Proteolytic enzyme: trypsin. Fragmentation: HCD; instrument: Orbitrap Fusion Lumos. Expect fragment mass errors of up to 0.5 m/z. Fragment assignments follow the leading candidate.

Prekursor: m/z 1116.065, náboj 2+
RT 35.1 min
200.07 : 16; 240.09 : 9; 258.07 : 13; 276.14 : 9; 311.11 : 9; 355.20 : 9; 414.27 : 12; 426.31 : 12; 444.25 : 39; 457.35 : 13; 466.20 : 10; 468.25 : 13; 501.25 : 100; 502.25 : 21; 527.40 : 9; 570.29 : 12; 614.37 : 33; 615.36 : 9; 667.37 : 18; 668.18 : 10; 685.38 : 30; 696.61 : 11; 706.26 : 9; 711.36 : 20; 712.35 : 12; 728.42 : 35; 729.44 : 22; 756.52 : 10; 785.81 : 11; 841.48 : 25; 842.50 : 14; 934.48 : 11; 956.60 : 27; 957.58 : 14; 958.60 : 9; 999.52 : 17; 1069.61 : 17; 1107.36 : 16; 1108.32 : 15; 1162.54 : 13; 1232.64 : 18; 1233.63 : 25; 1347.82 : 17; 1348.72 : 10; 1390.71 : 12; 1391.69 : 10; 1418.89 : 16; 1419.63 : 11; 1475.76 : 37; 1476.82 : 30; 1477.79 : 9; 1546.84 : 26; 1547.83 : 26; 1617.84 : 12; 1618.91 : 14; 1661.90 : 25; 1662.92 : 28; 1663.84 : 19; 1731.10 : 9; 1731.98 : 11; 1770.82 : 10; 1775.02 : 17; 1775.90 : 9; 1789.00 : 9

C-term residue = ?
Lysine, written K.

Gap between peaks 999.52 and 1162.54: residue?
The gap is 163.02, which matches tyrosine (Y), residue mass 163.06.

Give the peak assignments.
y2 +EK (276.14); y4 +PA (444.25); y5 +G (501.25); y6 +I (614.37); y7 +N (728.42); y8 +L (841.48); y9 +D (956.60); y10 +L (1069.61); y11 +Y (1232.64); y12 +D (1347.82); y13 +A (1418.89); y14 +G (1475.76); y15 +A (1546.84); y16 +D (1661.90); y17 +L (1775.02); b2 +AK (200.07); b4 +EQ (457.35); b5 +L (570.29); b6 +D (685.38); b7 +A (756.52); b10 +GAD (999.52); b11 +Y (1162.54); b13 +LD (1390.71); b15 +LN (1617.84); y2-H2O (258.07); y4-H2O (426.31); y7-NH3 (711.36); b3-H2O (311.11); b6-H2O (667.37); b17-NH3 (1770.82); precursor-H2O(2+) (1107.36); y5 M+1 (502.25); y6 M+1 (615.36); b6-H2O M+1 (668.18); y8 M+1 (842.50); y9 M+1 (957.58); y12 M+1 (1348.72); b13 M+1 (1391.69); y14 M+1 (1476.82); y15 M+1 (1547.83); b15 M+1 (1618.91); y16 M+1 (1662.92); y17 M+1 (1775.90)

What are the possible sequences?
  AKEQLDAGADYLDLNIGPAEK [very strong]